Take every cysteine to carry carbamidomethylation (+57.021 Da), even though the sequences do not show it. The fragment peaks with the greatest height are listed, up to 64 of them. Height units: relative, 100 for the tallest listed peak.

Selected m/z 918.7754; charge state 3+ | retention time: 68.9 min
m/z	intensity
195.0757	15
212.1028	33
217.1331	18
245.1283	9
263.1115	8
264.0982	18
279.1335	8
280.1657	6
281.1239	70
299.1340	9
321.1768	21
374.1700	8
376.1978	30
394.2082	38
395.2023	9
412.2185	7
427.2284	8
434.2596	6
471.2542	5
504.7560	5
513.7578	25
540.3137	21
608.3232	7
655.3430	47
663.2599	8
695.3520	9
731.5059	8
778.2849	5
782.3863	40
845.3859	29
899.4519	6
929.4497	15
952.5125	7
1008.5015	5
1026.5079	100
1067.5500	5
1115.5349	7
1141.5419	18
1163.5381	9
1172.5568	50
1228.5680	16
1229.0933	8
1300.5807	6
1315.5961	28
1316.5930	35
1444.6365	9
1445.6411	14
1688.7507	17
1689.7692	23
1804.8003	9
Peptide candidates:
1. NPSLPSK[GG]LDPFESSDPFSSSSISSK [near certain, 99%]
Modified residues: a diglycine remnant of ubiquitin on K7
Chemical formula: C119H184N30O45
Calculated mass: 2753.3032 Da
Error: +0.4 ppm
Explained intensity: 74%
Protein match: Epidermal growth factor receptor substrate 15-like 1 (Eps15l1, Q60902)
Species: Mus musculus
Order not fixed by the main ion series: N1-P2, P5-D9, P10-F11, S23-K25
Peaks accounted for:
1026.5079,y10
281.1239,b3-H2O
655.3430,PSK[GG]LD internal
782.3863,y8
394.2082,b4-H2O
1316.5930,y13 M+1
212.1028,b2
1315.5961,y13
513.7578,y10(2+)
321.1768,y3
540.3137,LPSK[GG] internal
217.1331,PF-CO internal
1141.5419,y11
1688.7507,y16
1228.5680,y12
929.4497,y9
195.0757,b2-NH3
1445.6411,y14 M+1
695.3520,y7
299.1340,b3
1163.5381,y21-NH3(2+)
245.1283,PF internal
1444.6365,y14
663.2599,PFESSD internal
374.1700,PFE internal
427.2284,PSK[GG] internal
608.3232,y6
412.2185,b4
434.2596,y4
1008.5015,y10-H2O
471.2542,K[GG]LD internal
504.7560,y10-H2O(2+)

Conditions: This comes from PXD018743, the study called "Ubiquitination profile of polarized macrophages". The sample under study is from Mus musculus. Enzyme: trypsin. Acquisition: HCD on Q Exactive.